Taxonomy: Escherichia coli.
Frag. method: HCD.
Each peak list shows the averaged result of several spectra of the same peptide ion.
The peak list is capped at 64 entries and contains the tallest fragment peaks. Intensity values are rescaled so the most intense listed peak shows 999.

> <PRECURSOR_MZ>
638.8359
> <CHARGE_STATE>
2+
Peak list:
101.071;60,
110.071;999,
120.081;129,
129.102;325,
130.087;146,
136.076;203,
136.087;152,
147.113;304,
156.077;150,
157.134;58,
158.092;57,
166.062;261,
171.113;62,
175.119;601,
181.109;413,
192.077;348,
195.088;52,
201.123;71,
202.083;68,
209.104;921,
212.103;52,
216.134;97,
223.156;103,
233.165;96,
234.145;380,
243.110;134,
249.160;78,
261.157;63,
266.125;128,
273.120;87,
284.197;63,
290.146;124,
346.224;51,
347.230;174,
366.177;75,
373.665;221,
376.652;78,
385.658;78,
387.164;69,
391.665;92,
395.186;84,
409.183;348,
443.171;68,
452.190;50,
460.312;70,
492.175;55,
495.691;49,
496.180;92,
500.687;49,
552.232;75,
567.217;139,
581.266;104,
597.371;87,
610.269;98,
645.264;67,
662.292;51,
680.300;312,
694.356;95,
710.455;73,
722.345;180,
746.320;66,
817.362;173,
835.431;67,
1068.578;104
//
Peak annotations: 110.071: immonium H, 129.102: y1-H2O, 130.087: y1-NH3, 147.113: y1, 181.109: a2, 195.088: int(HG), 201.123: int(IS), 209.104: b2, 216.134: y2-H2O, 234.145: y2, 266.125: b3, 347.230: y3, 366.177: int(N[+0.9840]IH), 409.183: b8++, 452.190: b5, 460.312: y4, 567.217: b6, 597.371: y5, 662.292: b7-H2O, 680.300: b7, 710.455: y6, 817.362: b8, 1068.578: y10
Likeliest peptide: AHGGEN[+0.9840]IHIISK (confident, 99%)
Molecular formula: C55H89N17O18; Calculated mass: 1275.6571 Da; Explained intensity: 54%; Bonds covered: 9 of 11; Organism: Escherichia coli; Stretches of unproven order: A1-H2, G4-E5